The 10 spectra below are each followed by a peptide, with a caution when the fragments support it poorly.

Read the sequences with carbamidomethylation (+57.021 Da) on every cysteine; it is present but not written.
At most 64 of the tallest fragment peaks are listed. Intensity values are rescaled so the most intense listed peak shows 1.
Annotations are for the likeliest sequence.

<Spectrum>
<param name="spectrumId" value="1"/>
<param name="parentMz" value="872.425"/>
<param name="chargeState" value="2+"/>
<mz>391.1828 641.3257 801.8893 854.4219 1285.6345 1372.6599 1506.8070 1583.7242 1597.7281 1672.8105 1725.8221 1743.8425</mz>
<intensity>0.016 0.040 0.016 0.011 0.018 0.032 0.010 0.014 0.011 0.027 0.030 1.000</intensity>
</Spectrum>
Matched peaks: {"y_3": 391.1828, "y_5": 641.3257, "y_10": 1285.6345, "y_11": 1372.6599, "b_14": 1597.7281, "y_14": 1672.8105, "p": 1743.8425}
Match: AAQTSDSEK[Lactyl]IHLDEK
Match probability: 40%
Other candidates: none found

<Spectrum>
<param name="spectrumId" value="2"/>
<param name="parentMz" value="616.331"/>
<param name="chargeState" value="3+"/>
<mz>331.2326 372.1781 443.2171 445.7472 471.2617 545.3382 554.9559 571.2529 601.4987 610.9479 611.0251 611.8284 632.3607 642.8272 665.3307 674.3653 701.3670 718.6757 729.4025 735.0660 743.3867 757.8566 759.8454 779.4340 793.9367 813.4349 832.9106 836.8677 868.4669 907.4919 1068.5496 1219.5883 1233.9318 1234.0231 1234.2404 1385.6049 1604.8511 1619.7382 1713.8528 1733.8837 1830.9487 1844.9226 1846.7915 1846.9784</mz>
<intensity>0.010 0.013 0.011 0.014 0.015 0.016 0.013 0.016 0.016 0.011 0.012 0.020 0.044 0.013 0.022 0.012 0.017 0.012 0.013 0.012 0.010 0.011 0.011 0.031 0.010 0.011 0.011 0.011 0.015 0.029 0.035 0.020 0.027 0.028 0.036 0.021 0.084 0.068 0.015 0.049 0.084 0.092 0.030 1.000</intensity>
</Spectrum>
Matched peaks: {"y_3": 331.2326, "b_3": 372.1781, "y_5": 545.3382, "y_6": 632.3607, "b_10-H2O 2+": 642.8272, "y_11 2+": 674.3653, "b_11 2+": 701.3670, "y_12-H2O 2+": 729.4025, "y_7": 779.4340, "y_13-H2O 2+": 793.9367, "y_8": 907.4919, "b_8": 1068.5496, "y_13": 1604.8511, "y_14": 1733.8837, "p": 1846.9784}
Match: LEEKPEK[hydroxyisobutyryl]QFSVDALK
Match probability: 85%
Other candidates: none found

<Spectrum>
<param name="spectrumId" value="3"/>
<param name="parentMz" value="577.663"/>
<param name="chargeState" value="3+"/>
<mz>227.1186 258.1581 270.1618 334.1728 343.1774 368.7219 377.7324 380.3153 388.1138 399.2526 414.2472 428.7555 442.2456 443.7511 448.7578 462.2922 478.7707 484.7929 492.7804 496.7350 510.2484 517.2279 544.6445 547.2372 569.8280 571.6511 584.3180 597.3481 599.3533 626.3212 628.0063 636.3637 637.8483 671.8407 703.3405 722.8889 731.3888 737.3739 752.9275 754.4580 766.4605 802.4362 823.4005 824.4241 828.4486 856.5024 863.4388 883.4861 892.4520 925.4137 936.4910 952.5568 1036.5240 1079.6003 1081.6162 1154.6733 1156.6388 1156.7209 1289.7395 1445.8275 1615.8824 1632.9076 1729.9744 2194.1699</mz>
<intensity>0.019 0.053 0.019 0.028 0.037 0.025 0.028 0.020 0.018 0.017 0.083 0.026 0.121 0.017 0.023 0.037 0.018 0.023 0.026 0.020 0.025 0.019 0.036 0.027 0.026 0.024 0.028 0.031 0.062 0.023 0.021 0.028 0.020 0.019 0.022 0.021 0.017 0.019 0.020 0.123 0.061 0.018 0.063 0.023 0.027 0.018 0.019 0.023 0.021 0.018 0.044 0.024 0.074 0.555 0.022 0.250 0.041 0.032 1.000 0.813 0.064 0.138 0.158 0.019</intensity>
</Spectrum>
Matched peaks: {"a_2": 258.1581, "b_3": 343.1774, "b_4": 442.2456, "y_3": 462.2922, "y_13 3+": 544.6445, "y_4": 599.3533, "y_10-H2O 2+": 636.3637, "y_6": 883.4861, "y_8": 1079.6003, "y_10": 1289.7395, "y_12": 1445.8275}
Match: VWGVPIPVFHHK[hydroxyisobutyryl]TK
Match probability: 85%
Other candidates: VWGVPIPVFHHKTK[hydroxyisobutyryl], probability 5%
Positional isomers that this scan does not fully resolve.

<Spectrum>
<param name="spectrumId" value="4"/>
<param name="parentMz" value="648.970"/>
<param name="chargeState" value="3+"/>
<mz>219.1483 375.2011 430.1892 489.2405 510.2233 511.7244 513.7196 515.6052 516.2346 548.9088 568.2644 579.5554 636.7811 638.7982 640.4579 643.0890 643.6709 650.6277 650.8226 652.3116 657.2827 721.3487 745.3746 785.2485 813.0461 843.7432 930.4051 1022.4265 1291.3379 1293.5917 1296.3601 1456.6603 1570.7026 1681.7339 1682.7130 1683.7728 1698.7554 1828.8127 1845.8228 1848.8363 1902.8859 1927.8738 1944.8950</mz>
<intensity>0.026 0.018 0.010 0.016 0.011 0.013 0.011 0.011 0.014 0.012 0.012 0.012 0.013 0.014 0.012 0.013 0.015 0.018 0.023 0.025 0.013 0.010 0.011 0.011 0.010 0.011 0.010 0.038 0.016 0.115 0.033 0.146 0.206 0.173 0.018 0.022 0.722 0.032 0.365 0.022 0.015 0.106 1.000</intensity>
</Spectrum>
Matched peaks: {"a_2": 219.1483, "b_3": 375.2011, "y_7 2+": 430.1892, "b_4": 489.2405, "y_8 2+": 511.7244, "b_5": 652.3116, "y_8": 1022.4265, "y_10": 1293.5917, "y_11": 1456.6603, "y_12": 1570.7026, "y_13-NH3": 1681.7339, "y_13": 1698.7554, "y_14-NH3": 1828.8127, "y_14": 1845.8228, "p": 1944.8950}
Match: VFQNYGK[hydroxyisobutyryl]YSQHDMNK
Match probability: 90%
Other candidates: none found

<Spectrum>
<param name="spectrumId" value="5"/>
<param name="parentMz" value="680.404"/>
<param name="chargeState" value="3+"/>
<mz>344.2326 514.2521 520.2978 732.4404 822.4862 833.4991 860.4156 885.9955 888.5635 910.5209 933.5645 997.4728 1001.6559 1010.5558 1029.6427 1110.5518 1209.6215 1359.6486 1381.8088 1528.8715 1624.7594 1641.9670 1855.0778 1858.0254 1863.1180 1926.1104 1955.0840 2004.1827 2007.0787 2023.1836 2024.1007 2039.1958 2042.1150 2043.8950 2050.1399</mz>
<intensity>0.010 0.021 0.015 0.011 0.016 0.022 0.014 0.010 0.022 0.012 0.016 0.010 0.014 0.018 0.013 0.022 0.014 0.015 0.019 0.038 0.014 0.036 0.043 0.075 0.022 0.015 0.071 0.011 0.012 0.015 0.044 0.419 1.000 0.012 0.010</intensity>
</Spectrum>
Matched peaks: {"a_9": 1001.6559, "y_9": 1010.5558, "b_9": 1029.6427, "y_16": 1855.0778, "y_17": 1926.1104, "p": 2039.1958}
Match: LAGPLHK[hydroxyisobutyryl]IITTTNLHPVK
Match probability: 35%
Other candidates: none found

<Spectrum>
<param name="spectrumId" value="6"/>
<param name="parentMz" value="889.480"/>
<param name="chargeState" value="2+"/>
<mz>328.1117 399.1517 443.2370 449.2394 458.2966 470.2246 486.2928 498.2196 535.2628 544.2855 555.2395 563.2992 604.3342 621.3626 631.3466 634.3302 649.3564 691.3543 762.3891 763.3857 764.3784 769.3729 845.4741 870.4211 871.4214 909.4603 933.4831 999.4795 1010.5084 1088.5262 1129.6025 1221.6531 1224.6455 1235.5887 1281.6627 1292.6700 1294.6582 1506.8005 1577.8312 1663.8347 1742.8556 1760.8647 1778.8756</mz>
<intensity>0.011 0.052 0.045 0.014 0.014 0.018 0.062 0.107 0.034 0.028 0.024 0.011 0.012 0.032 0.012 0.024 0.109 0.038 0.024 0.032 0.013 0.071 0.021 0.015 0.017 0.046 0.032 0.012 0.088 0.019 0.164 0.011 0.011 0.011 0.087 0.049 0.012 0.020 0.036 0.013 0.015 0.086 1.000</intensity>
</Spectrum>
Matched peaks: {"b_8-NH3 2+": 443.2370, "AK[hydroxyisobutyryl]Y internal": 449.2394, "a_4": 458.2966, "b_4": 486.2928, "y_5": 535.2628, "a_5": 621.3626, "b_5-H2O": 631.3466, "y_6": 634.3302, "b_5": 649.3564, "b_7": 845.4741, "y_9": 933.4831, "y_11": 1129.6025, "y_12": 1292.6700, "y_13": 1506.8005, "y_14": 1577.8312}
Match: SIAK[hydroxyisobutyryl]YPVGIEVGPQPH
Match probability: 90%
Other candidates: none found

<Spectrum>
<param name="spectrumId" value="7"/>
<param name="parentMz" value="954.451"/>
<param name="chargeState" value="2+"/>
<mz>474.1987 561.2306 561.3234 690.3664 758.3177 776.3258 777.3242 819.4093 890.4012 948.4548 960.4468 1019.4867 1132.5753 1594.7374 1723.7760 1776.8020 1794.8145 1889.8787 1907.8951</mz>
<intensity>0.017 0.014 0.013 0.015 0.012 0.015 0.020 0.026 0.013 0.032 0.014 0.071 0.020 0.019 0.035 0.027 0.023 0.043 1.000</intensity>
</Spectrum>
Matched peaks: {"b_4": 474.1987, "b_5": 561.2306, "y_4": 561.3234, "y_5": 690.3664, "b_7-H2O": 758.3177, "b_7": 776.3258, "y_6": 819.4093, "y_7": 948.4548, "b_9": 960.4468, "y_8": 1019.4867, "y_9": 1132.5753, "y_13": 1594.7374, "y_14": 1723.7760, "y_15-H2O": 1776.8020, "y_15": 1794.8145, "p": 1907.8951}
Match: IAECSSQLAEEEEK[hydroxyisobutyryl]AK
Match probability: 85%
Other candidates: none found

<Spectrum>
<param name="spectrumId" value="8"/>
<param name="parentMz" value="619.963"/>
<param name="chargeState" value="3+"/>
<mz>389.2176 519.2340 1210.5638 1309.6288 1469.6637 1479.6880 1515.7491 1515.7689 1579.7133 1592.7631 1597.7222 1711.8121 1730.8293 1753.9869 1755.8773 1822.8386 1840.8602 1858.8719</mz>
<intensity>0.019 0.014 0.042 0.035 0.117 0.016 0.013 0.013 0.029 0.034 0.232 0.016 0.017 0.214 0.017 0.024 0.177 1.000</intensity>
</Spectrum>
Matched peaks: {"b_3": 389.2176, "y_4": 519.2340, "y_9": 1210.5638, "y_10": 1309.6288, "y_11": 1469.6637, "y_12-H2O": 1579.7133, "y_12": 1597.7222}
Match: FLQCVK[hydroxyisobutyryl]NPEHPSCR
Match probability: 40%
Other candidates: none found

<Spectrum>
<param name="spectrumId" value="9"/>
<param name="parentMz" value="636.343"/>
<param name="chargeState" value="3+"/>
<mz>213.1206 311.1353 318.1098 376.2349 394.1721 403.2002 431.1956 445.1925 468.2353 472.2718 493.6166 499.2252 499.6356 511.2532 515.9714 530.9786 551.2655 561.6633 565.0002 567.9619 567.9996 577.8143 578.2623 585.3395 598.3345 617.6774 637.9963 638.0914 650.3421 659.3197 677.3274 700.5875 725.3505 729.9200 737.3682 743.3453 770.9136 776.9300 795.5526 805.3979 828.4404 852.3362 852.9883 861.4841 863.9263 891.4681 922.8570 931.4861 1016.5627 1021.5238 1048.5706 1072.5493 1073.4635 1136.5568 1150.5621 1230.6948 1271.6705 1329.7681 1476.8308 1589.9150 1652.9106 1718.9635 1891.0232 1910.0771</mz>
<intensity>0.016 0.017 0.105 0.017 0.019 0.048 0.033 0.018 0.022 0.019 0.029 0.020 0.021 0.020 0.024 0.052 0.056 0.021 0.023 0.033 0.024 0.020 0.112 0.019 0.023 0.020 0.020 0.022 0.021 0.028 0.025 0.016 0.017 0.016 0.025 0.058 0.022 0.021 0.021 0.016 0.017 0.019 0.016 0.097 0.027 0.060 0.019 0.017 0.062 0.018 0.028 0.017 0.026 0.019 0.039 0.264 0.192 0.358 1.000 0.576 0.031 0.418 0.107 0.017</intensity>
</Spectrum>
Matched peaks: no assignments
Match: no confident match

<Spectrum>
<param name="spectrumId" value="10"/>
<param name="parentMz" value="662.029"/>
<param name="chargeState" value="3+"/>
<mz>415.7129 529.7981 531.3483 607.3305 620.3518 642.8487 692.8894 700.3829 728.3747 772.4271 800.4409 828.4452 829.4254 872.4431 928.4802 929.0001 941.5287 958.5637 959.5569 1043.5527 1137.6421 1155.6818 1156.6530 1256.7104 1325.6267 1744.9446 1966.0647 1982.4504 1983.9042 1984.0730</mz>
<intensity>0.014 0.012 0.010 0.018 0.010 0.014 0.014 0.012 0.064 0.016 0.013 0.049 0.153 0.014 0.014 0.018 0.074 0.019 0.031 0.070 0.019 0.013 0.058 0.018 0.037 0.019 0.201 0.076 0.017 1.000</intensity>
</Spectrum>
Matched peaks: {"y_10 2+": 607.3305, "b_11-NH3 2+": 620.3518, "y_11 2+": 642.8487, "b_6": 700.3829, "y_6": 728.3747, "b_8": 828.4452, "y_7": 829.4254, "y_16 2+": 928.4802, "b_9": 941.5287, "y_8": 1043.5527, "b_10-H2O": 1137.6421, "b_10": 1155.6818, "y_9": 1156.6530, "b_11": 1256.7104, "p": 1984.0730}
Match: KIETEVAGLK[hydroxyisobutyryl]TMLEAHK
Match probability: 40%
Other candidates: none found

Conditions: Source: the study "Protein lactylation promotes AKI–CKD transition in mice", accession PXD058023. The sample was obtained from Mus musculus. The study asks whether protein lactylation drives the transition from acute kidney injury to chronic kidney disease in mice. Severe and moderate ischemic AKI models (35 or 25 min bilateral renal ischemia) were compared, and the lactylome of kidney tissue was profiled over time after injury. Peptides were generated by digestion with trypsin. Spectra were acquired on timsTOF Pro. Fragment m/z values are singly charged equivalents where a charge could be assigned, and as recorded otherwise.